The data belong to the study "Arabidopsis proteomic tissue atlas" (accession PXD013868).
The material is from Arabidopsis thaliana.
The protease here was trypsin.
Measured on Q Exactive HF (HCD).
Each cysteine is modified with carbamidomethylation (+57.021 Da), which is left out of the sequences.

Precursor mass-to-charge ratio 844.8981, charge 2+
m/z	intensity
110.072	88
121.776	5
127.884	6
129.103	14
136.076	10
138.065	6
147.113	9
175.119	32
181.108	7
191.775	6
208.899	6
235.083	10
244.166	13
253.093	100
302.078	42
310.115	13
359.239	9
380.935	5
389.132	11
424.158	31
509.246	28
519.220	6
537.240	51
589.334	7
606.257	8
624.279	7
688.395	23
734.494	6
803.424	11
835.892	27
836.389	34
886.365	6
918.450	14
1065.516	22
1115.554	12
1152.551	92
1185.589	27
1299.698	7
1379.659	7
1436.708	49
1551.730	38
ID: HN[Deamidated]GNISFDDVTEIAR
Confidence in the match: confident
Other possibilities: nothing close
Molecular formula: C71H109N21O27
Monoisotopic mass: 1687.7802 Da
Precursor mass error: +0.9 ppm
Matched intensity: 78%
Bond coverage: 12 of 14
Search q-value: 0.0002
Precursor neutral mass: 1687.782 Da
Residues whose order the peaks leave open: T11-E12, I13-A14
Peak assignments:
175.12 → y(1)
359.24 → y(3)
589.33 → y(5)
688.40 → y(6)
803.42 → y(7)
918.45 → y(8)
1065.52 → y(9)
1152.55 → y(10)
1379.66 → y(12)
1436.71 → y(13)
1551.73 → y(14)
253.09 → b(2)
310.12 → b(3)
424.16 → b(4)
537.24 → b(5)
624.28 → b(6)
886.37 → b(8)
235.08 → b(2)-H2O
606.26 → b(6)-H2O
509.25 → a(5)
835.89 → precursor-H2O(2+)
836.39 → precursor-NH3(2+)
110.07 → Imm-H